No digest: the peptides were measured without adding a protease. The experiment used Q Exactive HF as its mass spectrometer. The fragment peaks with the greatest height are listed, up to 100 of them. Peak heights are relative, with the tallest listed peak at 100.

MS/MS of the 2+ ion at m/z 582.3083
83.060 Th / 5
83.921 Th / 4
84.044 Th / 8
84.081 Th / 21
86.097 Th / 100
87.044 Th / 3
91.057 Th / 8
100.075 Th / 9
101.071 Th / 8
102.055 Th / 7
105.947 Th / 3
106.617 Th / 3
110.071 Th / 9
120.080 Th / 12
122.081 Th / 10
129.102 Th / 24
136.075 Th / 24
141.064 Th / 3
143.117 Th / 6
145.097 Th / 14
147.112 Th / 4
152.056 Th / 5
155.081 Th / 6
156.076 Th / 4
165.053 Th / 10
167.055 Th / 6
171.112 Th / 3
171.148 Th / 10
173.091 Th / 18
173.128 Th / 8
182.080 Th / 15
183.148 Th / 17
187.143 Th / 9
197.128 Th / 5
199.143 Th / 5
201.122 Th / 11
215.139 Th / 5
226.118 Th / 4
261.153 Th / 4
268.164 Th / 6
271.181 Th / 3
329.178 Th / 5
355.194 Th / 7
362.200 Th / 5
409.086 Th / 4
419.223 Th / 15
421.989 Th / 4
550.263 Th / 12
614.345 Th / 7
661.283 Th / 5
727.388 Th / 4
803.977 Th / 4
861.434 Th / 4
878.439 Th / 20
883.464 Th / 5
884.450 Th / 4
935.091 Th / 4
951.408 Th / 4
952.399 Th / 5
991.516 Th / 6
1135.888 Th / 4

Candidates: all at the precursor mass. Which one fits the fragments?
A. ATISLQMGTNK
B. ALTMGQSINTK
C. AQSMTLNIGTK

A. Looking at matched b and y ions, we get 9 for A, 3 for B and 1 for C.

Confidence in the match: 99%
Explained peaks: y1 (147.112), y2 (261.153), y3 (362.200), y4 (419.223), y5 (550.263), y8 (878.439), y9 (991.516), b2 (173.091), b6 (614.345), y1-H2O (129.102), y6-NH3 (661.283), b2-H2O (155.081), b3-H2O (268.164), b4-H2O (355.194), b7-H2O (727.388), a2 (145.097), int. IS-CO (173.128), int. TI-CO (187.143), int. TI-H2O (197.128), int. IS (201.122), int. TI (215.139), int. SLQ (329.178), Imm-Q-NH3 (84.044), Imm-K-NH3 (84.081), Imm-L/I (86.097), Imm-Q (101.071)